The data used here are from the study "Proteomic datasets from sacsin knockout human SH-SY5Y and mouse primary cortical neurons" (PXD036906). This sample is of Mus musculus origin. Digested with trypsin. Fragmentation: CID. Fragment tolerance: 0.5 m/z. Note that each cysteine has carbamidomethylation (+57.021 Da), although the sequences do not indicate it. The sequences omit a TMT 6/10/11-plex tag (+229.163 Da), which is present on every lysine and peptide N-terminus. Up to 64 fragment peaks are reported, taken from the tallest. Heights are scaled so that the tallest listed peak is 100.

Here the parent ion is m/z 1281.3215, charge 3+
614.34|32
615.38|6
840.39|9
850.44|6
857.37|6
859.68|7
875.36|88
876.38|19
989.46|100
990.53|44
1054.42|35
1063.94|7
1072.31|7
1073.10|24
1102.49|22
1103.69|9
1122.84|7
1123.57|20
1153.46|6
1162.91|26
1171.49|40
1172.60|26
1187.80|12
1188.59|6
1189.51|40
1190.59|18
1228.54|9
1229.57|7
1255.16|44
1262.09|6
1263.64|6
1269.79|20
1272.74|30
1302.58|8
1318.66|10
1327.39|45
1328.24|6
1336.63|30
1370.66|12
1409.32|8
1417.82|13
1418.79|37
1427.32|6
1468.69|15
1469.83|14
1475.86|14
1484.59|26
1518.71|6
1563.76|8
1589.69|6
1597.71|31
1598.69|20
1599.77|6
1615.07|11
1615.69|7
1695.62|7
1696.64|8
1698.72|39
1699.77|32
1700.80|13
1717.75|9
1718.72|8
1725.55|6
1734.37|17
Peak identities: 875.36 -> y6, 989.46 -> y7, 1102.49 -> y8, 1189.51 -> y9, 1302.58 -> y10, 1518.71 -> y12, 1589.69 -> y13, 1717.75 -> y14, 1072.31 -> y18^2, 1123.57 -> y19^2, 1187.80 -> y20^2, 1336.63 -> y23^2, 1615.07 -> y28^2, 614.34 -> b4, 840.39 -> b6, 1171.49 -> b9, 1468.69 -> b12, 1597.71 -> b13, 1698.72 -> b14, 1162.91 -> b20^2, 1327.39 -> b23^2, 1370.66 -> b24^2, 1427.32 -> b25^2, 1484.59 -> b26^2, 857.37 -> y6-H2O, 1228.54 -> y21-NH3^2 or y21-H2O^2, 615.38 -> b4 iso1, 876.38 -> y6 iso1, 990.53 -> y7 iso1, 1103.69 -> y8 iso1, 1172.60 -> b9 iso1, 1190.59 -> y9 iso1, 1469.83 -> b12 iso1, 1598.69 -> b13 iso1, 1699.77 -> b14 iso1, 1718.72 -> y14 iso1
Proposed peptide: AELAPETTETPVETPETVQATDLSLNPEEGSK
Estimated confidence: secure, 99%
Mods: only the fixed ones; Chemical formula: C159[13C]8H271N37[15N]2O63; Precursor mass error: +0.4 ppm; Intensity explained: 70%; Backbone bonds with an ion: 14 of 31; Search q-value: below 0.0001; Precursor neutral mass: 3840.943 Da; Order taken from the database: A1-A4, P5-E6, T7-E9, T10-V12, P15-V18, T21-D22, P27-K32